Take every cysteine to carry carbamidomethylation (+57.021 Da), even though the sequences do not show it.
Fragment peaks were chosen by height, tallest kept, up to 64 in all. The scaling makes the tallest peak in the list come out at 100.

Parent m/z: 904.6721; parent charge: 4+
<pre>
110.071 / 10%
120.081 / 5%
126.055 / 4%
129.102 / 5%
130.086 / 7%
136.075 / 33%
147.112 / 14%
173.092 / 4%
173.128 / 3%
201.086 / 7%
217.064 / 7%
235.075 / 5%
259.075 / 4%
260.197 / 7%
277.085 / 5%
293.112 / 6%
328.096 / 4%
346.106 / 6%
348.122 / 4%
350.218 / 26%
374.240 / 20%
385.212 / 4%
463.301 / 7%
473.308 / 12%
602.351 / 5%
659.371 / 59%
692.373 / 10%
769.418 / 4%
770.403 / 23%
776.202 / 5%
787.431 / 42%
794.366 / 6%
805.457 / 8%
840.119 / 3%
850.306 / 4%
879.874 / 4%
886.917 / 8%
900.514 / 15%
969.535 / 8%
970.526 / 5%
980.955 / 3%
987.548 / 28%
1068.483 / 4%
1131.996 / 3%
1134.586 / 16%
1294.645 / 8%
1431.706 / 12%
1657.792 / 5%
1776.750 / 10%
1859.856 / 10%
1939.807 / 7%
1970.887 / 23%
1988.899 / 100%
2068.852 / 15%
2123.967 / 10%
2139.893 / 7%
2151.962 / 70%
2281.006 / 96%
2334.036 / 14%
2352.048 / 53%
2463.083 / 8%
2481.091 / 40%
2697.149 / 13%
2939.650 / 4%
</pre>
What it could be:
1. VLHLNDICTIDHPEDSEYEAEM(ox)SLQGEVNIK as its M+1 isotope	0.99
Modified residues: oxidation on M22
Elemental formula: C153H240N40O57S2
Backbone bonds with an ion: 23 of 30
Source protein: Ubiquitin carboxyl-terminal hydrolase 16 (USP16, Q9Y5T5)
Protein's organism: Homo sapiens
Neutral mass: 3614.659 Da (M+1 peak)
Fragment ions:
m/z 110.071: immonium H
m/z 129.102: y(1)-H2O
m/z 130.086: y(1)-NH3
m/z 136.075: immonium Y
m/z 147.112: y(1)
m/z 173.092: int EA-CO
m/z 201.086: int EA
m/z 217.064: int M(ox)S-H2O
m/z 235.075: int M(ox)S
m/z 259.075: int EM(ox)-H2O
m/z 260.197: y(2)
m/z 277.085: int EM(ox)
m/z 293.112: int EY
m/z 348.122: int AEM(ox)
m/z 350.218: b(3)
m/z 374.240: y(3)
m/z 385.212: y(7)-H2O++
m/z 463.301: b(4)
m/z 473.308: y(4)
m/z 602.351: y(5)
m/z 659.371: y(6)
m/z 692.373: b(6)
m/z 769.418: y(7)-H2O
m/z 770.403: y(7)-NH3
m/z 787.431: y(7)
m/z 805.457: b(7)
m/z 886.917: b(15)++
m/z 900.514: y(8)
m/z 969.535: y(9)-H2O
m/z 970.526: y(9)-NH3
m/z 987.548: y(9)
m/z 1131.996: b(19)-H2O++
m/z 1134.586: y(10)
m/z 1294.645: b(11)
m/z 1431.706: b(12)
m/z 1657.792: b(14)
m/z 1859.856: b(16)
m/z 1970.887: b(17)-H2O
m/z 1988.899: b(17)
m/z 2123.967: a(18)
m/z 2151.962: b(18)
m/z 2281.006: b(19)
m/z 2334.036: b(20)-H2O
m/z 2352.048: b(20)
m/z 2463.083: b(21)-H2O
m/z 2481.091: b(21)
m/z 2697.149: b(23)-H2O

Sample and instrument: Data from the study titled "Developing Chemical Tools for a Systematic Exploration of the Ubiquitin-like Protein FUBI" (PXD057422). The material is from Homo sapiens. The sample: strain: HEK293T; material: cell lysate pulldown; extract: neutravidin affinity pulldown. Proteolysis: trypsin. MS/MS acquired on Orbitrap Exploris 480. The software merged each recognised isotope cluster into one peak at charge 1.